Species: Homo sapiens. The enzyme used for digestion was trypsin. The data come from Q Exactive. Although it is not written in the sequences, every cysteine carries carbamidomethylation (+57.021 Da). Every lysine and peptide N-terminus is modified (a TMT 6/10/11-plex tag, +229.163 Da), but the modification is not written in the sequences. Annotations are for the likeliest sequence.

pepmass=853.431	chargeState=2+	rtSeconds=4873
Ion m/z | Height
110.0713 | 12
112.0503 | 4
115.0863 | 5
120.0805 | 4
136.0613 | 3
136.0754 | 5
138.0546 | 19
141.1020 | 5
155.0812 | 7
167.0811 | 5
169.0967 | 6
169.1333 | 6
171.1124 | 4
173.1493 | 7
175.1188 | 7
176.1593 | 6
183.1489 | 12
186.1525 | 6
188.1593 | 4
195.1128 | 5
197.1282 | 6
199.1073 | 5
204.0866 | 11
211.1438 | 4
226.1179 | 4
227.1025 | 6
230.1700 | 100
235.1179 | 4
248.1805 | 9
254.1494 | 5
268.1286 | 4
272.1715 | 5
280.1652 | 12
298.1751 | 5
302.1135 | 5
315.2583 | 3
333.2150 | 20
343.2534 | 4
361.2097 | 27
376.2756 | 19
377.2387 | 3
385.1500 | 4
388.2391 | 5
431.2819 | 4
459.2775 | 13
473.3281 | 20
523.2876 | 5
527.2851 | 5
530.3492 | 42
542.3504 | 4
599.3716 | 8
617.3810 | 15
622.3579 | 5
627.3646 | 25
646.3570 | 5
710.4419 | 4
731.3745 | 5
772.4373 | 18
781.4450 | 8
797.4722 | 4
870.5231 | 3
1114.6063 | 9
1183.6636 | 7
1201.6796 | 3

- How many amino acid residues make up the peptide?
  Peptide length = 11 residues.

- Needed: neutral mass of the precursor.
  That works out to 1704.847 Da: (m/z − 1.00728) × 2.

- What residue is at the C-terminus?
  Lysine (K).

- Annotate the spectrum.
  120.0805 is imm. F | 230.1700 is whole tag | 280.1652 is internal LSP-H2O | 298.1751 is internal LSP | 333.2150 is a1 | 361.2097 is b1 | 376.2756 is y1 | 527.2851 is b3-H3PO4 | 530.3492 is y3 | 599.3716 is y4-H2O | 617.3810 is y4 | 731.3745 is b5-H3PO4 | 870.5231 is y7-CH4SO

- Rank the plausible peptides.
  MPS(+79.97)FGM(+15.99)LSPGK - 98%

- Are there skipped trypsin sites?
  Zero missed sites.